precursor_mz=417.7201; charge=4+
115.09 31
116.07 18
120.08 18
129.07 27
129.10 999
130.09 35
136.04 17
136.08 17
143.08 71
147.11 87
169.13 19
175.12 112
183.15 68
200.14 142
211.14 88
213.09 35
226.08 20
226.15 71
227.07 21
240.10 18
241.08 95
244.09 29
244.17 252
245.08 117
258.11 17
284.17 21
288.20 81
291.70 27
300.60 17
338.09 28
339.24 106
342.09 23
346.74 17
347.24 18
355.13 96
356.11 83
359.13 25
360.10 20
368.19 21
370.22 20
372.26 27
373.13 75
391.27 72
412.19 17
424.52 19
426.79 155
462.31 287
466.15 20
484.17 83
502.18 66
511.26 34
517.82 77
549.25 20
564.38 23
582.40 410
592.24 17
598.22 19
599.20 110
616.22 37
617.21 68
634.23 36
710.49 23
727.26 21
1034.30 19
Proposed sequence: QEDEDQAAAKPLKPK (99%)
Chemical formula: C71H118N20O26
Calculated monoisotopic mass: 1666.8526 Da
Precursor error: -0.8 ppm
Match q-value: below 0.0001
Source protein: PAT complex subunit CCDC47 (NEMVEDRAFT_v1g203929, A7RYA4)
Species: Nematostella vectensis
Observed mass: 1666.851 Da
Order taken from the database: Q1-E2, P11-L12
Fragment ions: 147.11: y1+, 244.17: y2+, 372.26: y3+, 582.40: y5+, 291.70: y5++, 710.49: y6+, 391.27: y7++, 426.79: y8++, 462.31: y9++, 258.11: b2+, 373.13: b3+, 502.18: b4+, 617.21: b5+, 129.10: y1-H2O+, 130.09: y1-NH3+, 226.15: y2-H2O+, 347.24: y6-NH3++, 517.82: y10-NH3++, 240.10: b2-H2O+, 241.08: b2-NH3+, 355.13: b3-H2O+, 356.11: b3-NH3+, 484.17: b4-H2O+, 599.20: b5-H2O+, 727.26: b6-H2O+, 115.09: int(AA-CO), 143.08: int(AA), 183.15: int(PL-CO), 200.14: int(AK), 211.14: int(PL), 227.07: int(ED-H2O), 244.09: int(DQ), 245.08: int(ED), 339.24: int(KPL), 342.09: int(DED-H2O), 360.10: int(DED)

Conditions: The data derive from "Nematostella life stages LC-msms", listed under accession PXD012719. Organism of origin: Nematostella vectensis. Enzyme used for proteolysis: trypsin. Recorded with HCD fragmentation (instrument: Q Exactive).